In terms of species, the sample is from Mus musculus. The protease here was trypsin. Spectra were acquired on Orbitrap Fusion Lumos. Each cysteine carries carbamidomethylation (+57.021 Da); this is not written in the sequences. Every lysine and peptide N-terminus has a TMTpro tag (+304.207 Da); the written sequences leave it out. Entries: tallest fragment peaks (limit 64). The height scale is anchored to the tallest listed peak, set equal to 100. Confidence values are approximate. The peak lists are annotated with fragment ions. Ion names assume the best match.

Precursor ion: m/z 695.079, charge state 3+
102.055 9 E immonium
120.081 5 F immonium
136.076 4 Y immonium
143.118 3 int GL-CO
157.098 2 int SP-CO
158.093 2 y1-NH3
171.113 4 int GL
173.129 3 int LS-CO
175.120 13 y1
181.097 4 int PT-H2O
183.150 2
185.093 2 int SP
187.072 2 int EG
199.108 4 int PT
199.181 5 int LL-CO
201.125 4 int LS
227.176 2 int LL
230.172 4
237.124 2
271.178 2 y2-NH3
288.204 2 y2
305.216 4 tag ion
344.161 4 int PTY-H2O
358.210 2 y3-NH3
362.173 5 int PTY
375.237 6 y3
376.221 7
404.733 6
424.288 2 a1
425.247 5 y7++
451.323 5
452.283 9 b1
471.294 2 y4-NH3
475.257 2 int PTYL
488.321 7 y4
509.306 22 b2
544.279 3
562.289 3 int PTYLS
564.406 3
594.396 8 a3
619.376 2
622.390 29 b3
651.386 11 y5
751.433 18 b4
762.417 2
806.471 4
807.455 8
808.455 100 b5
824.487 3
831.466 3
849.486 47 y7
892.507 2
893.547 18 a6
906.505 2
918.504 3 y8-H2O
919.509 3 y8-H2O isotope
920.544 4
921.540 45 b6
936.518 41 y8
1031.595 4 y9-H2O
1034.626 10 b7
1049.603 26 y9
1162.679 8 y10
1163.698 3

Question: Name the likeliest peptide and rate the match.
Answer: FGLEGLLLSPTYLSLR
Chance of being right: 0.99

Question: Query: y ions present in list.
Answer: y1, y2, y3, y4, y5, y7, y8, y9 and y10.